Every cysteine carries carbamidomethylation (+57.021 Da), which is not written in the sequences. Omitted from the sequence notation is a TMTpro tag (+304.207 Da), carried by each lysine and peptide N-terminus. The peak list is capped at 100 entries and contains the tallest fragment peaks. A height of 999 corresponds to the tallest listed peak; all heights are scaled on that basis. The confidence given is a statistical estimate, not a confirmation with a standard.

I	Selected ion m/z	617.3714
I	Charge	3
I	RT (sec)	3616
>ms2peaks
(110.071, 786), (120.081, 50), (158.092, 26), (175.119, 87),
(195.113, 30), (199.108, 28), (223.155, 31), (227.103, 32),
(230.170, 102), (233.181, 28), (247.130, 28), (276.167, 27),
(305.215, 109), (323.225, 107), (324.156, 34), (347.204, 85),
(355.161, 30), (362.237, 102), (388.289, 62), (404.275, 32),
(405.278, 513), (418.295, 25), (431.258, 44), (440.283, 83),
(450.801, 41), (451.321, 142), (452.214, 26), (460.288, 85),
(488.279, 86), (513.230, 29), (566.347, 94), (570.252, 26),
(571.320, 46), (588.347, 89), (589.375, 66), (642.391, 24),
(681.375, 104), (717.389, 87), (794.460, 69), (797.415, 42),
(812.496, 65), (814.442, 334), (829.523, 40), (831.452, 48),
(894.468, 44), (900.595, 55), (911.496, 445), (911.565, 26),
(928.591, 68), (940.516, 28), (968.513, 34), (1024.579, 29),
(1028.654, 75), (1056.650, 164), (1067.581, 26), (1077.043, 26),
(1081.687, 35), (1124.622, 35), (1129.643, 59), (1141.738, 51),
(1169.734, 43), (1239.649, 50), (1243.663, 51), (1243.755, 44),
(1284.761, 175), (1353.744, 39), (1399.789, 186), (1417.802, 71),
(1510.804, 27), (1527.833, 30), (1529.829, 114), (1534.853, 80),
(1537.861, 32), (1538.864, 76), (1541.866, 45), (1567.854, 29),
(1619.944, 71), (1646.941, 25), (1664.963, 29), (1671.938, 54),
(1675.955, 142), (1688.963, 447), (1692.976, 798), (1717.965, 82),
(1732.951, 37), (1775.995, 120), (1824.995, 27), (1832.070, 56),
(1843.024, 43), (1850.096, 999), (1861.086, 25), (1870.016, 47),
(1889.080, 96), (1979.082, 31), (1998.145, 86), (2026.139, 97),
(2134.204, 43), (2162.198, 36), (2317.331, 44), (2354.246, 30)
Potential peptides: {"RPTLGVQLDDK": 0.90}
Mods: only the fixed ones; Theoretical neutral mass: 1849.0918 Da; Error: +0.3 ppm; Intensity explained: 25%; Bonds covered: 6 of 10; Protein match: THO complex subunit 5 homolog (Thoc5, Q68FX7); Species: Rattus norvegicus; Neutral mass: 1849.092 Da
Assigned peaks: whole tag = 305.215, y1 = 451.321, y2 = 566.347, b3-NH3 = 642.391, y3 = 681.375, y4 = 794.460, b5-NH3 = 812.496, b5 = 829.523, a6 = 900.595, b6-NH3 = 911.565, b6 = 928.591, a7 = 1028.654, b7 = 1056.650, a8 = 1141.738, b8 = 1169.734, b9 = 1284.761, b10 = 1399.789, prec = 1850.096

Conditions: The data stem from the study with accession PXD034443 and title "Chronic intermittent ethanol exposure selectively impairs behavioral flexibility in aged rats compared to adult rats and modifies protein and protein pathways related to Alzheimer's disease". The origin of the sample is Rattus norvegicus. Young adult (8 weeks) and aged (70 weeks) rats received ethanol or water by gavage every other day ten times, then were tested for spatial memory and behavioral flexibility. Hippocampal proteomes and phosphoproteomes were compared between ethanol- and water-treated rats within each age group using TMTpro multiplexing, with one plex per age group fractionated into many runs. Sample details: material: hippocampus; time: young adult (8 weeks old at start); tmt mix: ethanol gavage and water gavage rats; fraction: 6. Protease for the digest: trypsin. Mass spectrometer: Q Exactive HF.